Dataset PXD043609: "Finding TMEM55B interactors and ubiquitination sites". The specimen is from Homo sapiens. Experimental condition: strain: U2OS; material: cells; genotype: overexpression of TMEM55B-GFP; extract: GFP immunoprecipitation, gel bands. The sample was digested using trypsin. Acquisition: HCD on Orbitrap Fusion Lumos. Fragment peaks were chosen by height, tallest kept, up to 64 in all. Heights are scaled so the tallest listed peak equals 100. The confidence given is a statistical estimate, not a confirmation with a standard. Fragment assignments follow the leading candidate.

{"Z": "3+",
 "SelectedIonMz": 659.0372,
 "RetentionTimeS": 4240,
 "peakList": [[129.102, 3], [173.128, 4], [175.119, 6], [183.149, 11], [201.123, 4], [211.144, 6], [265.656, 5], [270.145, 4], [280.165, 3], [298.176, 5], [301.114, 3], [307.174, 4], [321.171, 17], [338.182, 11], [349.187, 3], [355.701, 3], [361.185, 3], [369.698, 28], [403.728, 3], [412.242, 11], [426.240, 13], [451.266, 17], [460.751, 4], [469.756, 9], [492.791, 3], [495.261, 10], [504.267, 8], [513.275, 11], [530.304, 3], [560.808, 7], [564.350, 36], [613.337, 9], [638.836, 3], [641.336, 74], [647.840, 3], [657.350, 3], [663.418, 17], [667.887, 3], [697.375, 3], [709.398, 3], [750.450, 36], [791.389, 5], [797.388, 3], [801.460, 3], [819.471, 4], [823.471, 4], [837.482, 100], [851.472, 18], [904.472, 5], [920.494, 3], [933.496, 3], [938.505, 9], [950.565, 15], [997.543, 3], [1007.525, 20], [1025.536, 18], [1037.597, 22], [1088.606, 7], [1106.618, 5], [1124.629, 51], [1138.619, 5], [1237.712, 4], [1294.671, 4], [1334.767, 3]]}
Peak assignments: y1 +R (175.119) | y2 +Y (338.182) | y3 +L (451.266) | y4 +L (564.350) | y5 +V (663.418) | y6 +S (750.450) | y7 +S (837.482) | y8 +L (950.565) | y9 +S (1037.597) | y10 +S (1124.629) | y11 +L (1237.712) | y12 +P (1334.767) | y12++ (667.887) | b4 (513.275) | b5 +Q (641.336) | b5++ (321.171) | b6++ +P (369.698) | b7 +L (851.472) | b7++ (426.240) | b8 +S (938.505) | b8++ (469.756) | b9 +S (1025.536) | b10 +L (1138.619) | b15++ (819.471) | y10-H2O (1106.618) | b6-NH3++ (361.185) | b8-H2O (920.494) | b8-H2O++ (460.751) | b9-H2O (1007.525) | b9-H2O++ (504.267) | b10-H2O++ (560.808) | b12-H2O (1294.671) | b12-H2O++ (647.840) | b13-H2O++ (697.375) | a5 (613.337) | a7 (823.471) | a9 (997.543) | LS-CO internal (173.128) | PL-CO internal (183.149) | LS internal (201.123) | PL internal (211.144) | PLS-H2O internal (280.165) | PLS internal (298.176)
Top candidate: VREQQPLSSLSSVLLYR, 0.99
PTMs: none
Formula: C87H147N25O27
Intensity explained: 88%
Backbone bonds with an ion: 13 of 16
Protein: Serine/threonine-protein kinase 11-interacting protein (STK11IP, Q8N1F8)
Position in protein: 1010-1026
Organism: Homo sapiens
Precursor neutral mass: 1974.090 Da